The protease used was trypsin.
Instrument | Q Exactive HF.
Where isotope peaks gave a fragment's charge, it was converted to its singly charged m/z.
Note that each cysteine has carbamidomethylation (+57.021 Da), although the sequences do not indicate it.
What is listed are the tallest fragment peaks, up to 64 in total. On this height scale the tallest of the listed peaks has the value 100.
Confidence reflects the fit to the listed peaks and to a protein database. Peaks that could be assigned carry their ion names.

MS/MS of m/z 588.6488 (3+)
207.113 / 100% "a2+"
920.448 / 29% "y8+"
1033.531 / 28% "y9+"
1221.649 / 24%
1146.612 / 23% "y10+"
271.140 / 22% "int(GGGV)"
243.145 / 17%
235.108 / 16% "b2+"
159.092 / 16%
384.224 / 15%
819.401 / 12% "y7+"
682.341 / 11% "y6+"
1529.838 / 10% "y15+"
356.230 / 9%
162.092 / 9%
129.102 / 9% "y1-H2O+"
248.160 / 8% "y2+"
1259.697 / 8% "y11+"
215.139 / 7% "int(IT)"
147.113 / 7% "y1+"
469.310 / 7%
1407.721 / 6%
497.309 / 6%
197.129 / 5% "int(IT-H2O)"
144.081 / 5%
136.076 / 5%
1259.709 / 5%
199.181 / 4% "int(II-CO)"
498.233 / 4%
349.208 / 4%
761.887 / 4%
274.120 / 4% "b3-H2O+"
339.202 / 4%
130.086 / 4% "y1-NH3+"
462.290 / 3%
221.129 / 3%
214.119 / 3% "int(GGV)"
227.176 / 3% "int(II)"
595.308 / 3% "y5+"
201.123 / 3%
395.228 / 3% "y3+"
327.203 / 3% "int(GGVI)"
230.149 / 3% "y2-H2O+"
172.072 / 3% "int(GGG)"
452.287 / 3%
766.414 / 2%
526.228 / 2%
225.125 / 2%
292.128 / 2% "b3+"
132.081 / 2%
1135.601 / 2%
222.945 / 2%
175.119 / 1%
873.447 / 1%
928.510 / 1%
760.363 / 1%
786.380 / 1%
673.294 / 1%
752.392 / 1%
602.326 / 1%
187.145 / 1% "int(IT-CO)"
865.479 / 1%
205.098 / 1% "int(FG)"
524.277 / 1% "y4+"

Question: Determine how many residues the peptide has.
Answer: Peptide length = 17 residues.

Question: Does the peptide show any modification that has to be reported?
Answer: Nope.

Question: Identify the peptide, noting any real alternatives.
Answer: SFGGGVIIITHSAEFTK, 99%

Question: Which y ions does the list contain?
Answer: y1, y2, y3, y4, y5, y6, y7, y8, y9, y10, y11 and y15.

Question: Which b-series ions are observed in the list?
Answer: b2 and b3.

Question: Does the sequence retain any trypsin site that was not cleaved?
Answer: Zero.